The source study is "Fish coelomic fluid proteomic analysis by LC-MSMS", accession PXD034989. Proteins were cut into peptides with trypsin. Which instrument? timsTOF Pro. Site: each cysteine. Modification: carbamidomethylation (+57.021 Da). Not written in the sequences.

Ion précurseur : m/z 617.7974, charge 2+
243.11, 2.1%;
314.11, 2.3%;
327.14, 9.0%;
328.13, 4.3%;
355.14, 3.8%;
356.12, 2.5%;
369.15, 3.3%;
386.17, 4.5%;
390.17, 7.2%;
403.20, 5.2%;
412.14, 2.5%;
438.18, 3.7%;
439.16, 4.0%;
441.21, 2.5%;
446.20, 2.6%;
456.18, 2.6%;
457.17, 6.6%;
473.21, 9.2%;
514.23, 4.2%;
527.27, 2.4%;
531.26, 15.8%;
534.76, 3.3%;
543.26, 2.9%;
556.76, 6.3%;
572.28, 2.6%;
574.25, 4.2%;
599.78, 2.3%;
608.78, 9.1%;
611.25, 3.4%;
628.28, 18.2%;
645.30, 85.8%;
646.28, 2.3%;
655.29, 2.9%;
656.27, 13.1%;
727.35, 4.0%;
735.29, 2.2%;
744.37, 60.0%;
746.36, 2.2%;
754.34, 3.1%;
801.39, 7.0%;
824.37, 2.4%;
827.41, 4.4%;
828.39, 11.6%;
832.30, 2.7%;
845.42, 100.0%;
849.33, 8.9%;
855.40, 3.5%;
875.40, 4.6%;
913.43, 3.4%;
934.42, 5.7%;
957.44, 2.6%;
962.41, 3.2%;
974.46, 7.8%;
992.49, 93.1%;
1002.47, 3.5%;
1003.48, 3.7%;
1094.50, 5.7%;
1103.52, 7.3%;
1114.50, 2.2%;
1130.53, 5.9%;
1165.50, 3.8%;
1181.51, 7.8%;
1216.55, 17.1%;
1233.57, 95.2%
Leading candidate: NQFTVNQNNR
Probability: 99%
Monoisotopic mass: 1233.5850 Da | Share of listed intensity explained: 57% | Neutral mass: 1233.580 Da
Identified fragments: 403.20 -> y(3), 531.26 -> y(4), 645.30 -> y(5), 744.37 -> y(6), 845.42 -> y(7), 992.49 -> y(8), 243.11 -> b(2), 390.17 -> b(3), 386.17 -> y(3)-NH3, 514.23 -> y(4)-NH3, 628.28 -> y(5)-NH3, 727.35 -> y(6)-NH3, 827.41 -> y(7)-H2O, 828.39 -> y(7)-NH3, 1103.52 -> y(9)-NH3, 572.28 -> b(5)-H2O